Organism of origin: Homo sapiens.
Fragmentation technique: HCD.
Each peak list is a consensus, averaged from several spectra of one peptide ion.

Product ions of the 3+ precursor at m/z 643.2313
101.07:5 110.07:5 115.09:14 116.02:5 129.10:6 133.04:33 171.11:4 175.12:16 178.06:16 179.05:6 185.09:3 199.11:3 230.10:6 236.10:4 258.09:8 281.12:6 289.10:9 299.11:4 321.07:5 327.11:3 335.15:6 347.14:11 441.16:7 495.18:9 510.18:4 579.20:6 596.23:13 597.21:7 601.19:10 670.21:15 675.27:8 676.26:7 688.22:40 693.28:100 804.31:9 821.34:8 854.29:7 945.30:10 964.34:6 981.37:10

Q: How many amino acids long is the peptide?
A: 15 residues.

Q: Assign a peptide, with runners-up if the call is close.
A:
1) M[Oxidation]THC[Carbamidomethyl]C[Carbamidomethyl]SPGC[Carbamidomethyl]QPTC[Carbamidomethyl]C[Carbamidomethyl]R: 0.99

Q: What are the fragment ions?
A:
693.28  y5
133.04  immonium C(cam)
175.12  y1
596.23  y4
347.14  y5^2
981.37  y7
804.31  y6-NH3
289.10  int C[Carbamidomethyl]Q
495.18  y3
675.27  y5-H2O
821.34  y6
676.26  y5-NH3
579.20  y4-NH3
964.34  y7-NH3
335.15  y2
101.07  immonium Q
110.07  immonium H
321.07  int C[Carbamidomethyl]C[Carbamidomethyl]
171.11  int PT-CO
199.11  int PT
185.09  b2-CH4SO

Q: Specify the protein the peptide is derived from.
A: Keratin-associated protein 9-6 (KRTAP9-6, A8MVA2), residues 1 to 15.

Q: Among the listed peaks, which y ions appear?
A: y1, y2, y3, y4, y5, y6 and y7.

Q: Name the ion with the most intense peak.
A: The ion at m/z 693.28 is y5, corresponding to the last 5 residues (PTCCR), charge 1+.

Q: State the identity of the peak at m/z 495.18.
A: That's y3 at m/z 495.18, in other words the last 3 residues (CCR), charge 1+.